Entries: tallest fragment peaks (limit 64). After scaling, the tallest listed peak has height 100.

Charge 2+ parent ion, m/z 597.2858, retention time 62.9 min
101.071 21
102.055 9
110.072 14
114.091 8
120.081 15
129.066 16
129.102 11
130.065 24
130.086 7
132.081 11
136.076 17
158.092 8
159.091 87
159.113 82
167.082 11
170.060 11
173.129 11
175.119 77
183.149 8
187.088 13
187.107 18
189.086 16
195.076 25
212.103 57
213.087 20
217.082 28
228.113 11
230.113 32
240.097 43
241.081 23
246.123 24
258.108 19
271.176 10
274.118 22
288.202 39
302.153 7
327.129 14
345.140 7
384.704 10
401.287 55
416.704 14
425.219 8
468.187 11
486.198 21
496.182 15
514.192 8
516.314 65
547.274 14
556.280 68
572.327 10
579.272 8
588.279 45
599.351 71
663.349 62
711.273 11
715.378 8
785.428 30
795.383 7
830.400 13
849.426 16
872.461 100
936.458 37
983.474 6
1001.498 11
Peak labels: 175.119 y1 +R, 288.202 y2 +I, 401.287 y3 +I, 516.314 y4 +D, 663.349 y5 +M[Oxidation], 849.426 y6 +W, 425.219 y6 2+, 936.458 y7 +S, 258.108 b2 +QE, 345.140 b3 +S, 158.092 y1-NH3, 271.176 y2-NH3, 599.351 y5-CH4SO, 785.428 y6-CH4SO, 416.704 y6-NH3 2+, 872.461 y7-CH4SO, 1001.498 y8-CH4SO, 240.097 b2-H2O, 241.081 b2-NH3, 327.129 b3-H2O, 514.192 b4-NH3, 101.071 a1, 230.113 a2, 588.279 precursor-H2O 2+, 189.086 internal-ES-CO, 217.082 internal-ES, 246.123 internal-SW-CO, 274.118 internal-SW, 102.055 Imm-E, 159.091 Imm-W
Proposed peptides:
#1 QESWM[Oxidation]DIIR (0.99)
Share of listed intensity explained: 63%; Cleavages seen: 7 of 8; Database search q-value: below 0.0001

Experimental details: The biological material was derived from Drosophila melanogaster. The protease here was trypsin. Spectra from Q Exactive, fragmentation method HCD.